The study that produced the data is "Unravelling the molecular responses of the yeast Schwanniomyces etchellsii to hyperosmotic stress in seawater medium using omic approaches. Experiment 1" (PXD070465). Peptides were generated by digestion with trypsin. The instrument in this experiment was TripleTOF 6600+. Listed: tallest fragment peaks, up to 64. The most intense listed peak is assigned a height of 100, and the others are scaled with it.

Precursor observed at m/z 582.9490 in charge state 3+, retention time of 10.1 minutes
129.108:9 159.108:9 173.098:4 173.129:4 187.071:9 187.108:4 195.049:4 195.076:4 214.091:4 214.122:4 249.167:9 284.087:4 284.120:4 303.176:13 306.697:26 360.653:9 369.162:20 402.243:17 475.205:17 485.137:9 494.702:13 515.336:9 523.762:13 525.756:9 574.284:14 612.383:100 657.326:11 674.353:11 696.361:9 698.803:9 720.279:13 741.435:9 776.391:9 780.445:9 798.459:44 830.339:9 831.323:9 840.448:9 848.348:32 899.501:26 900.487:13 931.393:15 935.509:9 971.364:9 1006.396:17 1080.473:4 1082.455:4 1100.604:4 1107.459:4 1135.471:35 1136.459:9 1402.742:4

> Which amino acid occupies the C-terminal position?
Arginine [R].

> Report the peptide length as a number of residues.
The peptide has 15 residues.

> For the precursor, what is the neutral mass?
From (m/z − 1.00728) × 3 we get 1745.825 Da.

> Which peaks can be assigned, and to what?
- y2, 303.176
- y3, 402.243
- y4, 515.336
- y5, 612.383
- y5^2, 306.697
- y6, 741.435
- y7, 798.459
- y8, 899.501
- b6, 720.279
- b6^2, 360.653
- b7, 848.348
- b8^2, 475.205
- b9, 1006.396
- b10, 1135.471
- y7-H2O, 780.445
- b7-H2O, 830.339
- b7-NH3, 831.323
- b8-H2O, 931.393
- b9-H2O^2, 494.702
- internal GE, 187.071

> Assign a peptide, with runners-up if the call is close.
KEMTDDQTGEPLVQR [99%]

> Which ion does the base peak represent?
The identity of the m/z 612.383 peak is y5: the last 5 residues (PLVQR), charge 1+.